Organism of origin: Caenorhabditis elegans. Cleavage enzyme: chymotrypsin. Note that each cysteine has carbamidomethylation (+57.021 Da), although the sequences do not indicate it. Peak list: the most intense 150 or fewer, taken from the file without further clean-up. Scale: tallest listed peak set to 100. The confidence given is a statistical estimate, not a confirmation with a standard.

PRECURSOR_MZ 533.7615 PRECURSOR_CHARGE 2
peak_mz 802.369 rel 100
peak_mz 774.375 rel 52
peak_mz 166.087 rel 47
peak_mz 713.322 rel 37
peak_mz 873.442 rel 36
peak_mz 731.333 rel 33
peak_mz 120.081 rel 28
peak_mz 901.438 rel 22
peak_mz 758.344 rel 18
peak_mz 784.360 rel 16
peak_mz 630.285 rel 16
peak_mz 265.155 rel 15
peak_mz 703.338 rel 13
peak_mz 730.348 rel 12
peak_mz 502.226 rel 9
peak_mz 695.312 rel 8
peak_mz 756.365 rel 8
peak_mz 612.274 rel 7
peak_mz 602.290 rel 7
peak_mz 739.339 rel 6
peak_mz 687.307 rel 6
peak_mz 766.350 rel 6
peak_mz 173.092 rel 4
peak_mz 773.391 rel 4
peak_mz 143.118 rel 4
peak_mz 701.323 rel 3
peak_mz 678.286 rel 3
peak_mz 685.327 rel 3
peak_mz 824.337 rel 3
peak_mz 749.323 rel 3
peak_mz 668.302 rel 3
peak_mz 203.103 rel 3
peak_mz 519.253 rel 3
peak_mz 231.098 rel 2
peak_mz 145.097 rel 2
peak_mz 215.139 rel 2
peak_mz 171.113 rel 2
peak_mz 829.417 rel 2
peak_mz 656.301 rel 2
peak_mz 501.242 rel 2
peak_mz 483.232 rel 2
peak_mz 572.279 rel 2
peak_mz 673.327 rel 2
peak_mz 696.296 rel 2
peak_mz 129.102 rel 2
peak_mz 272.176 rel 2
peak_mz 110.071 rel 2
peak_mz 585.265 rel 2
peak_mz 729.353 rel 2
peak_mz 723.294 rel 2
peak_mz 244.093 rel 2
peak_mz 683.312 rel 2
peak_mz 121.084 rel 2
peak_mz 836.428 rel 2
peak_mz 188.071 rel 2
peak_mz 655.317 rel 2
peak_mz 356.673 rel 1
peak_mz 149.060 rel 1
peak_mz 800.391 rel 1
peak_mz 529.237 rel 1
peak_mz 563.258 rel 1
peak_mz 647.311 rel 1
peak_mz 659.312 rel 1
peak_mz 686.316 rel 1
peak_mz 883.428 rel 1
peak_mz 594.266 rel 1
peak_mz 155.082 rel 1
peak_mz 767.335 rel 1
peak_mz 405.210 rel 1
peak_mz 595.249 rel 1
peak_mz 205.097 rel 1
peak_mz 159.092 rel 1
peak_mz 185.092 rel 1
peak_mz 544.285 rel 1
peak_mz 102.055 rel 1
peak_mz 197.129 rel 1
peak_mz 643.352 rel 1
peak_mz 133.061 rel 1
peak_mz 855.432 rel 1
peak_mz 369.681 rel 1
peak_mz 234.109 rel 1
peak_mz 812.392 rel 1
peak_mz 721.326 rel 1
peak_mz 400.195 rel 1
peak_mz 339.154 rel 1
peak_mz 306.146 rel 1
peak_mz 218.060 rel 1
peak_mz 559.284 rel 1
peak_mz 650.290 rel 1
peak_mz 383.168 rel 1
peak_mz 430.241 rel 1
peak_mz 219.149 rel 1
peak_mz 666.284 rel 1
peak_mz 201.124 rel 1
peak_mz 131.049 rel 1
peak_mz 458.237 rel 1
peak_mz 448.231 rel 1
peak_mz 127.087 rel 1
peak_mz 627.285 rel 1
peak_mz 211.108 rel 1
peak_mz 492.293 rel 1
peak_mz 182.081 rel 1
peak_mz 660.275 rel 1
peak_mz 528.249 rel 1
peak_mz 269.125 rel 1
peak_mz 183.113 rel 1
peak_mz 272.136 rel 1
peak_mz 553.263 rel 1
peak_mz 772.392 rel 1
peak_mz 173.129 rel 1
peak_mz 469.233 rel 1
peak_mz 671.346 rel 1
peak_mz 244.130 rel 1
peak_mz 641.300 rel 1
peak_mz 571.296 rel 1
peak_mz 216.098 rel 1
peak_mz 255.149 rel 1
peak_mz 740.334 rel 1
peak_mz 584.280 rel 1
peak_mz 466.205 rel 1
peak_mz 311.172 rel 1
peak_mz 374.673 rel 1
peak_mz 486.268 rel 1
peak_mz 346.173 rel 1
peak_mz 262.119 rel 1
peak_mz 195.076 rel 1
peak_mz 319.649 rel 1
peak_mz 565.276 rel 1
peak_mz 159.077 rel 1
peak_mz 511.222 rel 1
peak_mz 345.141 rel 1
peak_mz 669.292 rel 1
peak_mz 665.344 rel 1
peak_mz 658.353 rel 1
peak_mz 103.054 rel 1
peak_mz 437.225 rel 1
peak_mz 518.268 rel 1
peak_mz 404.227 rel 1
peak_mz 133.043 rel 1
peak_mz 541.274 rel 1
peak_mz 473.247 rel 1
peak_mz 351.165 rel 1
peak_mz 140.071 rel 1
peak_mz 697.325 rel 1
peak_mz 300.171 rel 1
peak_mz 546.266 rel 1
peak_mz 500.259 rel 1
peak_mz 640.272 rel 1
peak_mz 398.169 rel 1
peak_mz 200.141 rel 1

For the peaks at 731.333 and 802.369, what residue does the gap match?
Here the gap is 71.036, a match for alanine (A) with its residue mass of 71.037.

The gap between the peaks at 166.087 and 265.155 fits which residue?
They sit 99.068 apart, and that matches valine (V) (residue mass 99.068).

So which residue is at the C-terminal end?
Phenylalanine (F)

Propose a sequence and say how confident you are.
* TERDQTAVF [99%]

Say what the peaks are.
166.087 -> y_1 | 265.155 -> y_2 | 836.428 -> y_7 | 231.098 -> b_2 | 502.226 -> b_4 | 630.285 -> b_5 | 731.333 -> b_6 | 802.369 -> b_7 | 901.438 -> b_8 | 612.274 -> b_5-H2O | 713.322 -> b_6-H2O | 784.360 -> b_7-H2O | 883.428 -> b_8-H2O | 203.103 -> a_2 | 602.290 -> a_5 | 703.338 -> a_6 | 774.375 -> a_7 | 873.442 -> a_8 | 143.118 -> internal AV-CO | 145.097 -> internal TA-CO | 155.082 -> internal TA-H2O | 171.113 -> internal AV | 173.092 -> internal TA | 216.098 -> internal DQ-CO | 244.093 -> internal DQ | 272.136 -> internal RD | 345.141 -> internal DQT | 400.195 -> internal RDQ | 501.242 -> internal RDQT | 529.237 -> internal ERDQ | 102.055 -> immonium E | 120.081 -> immonium F | 121.084 -> immonium F isotope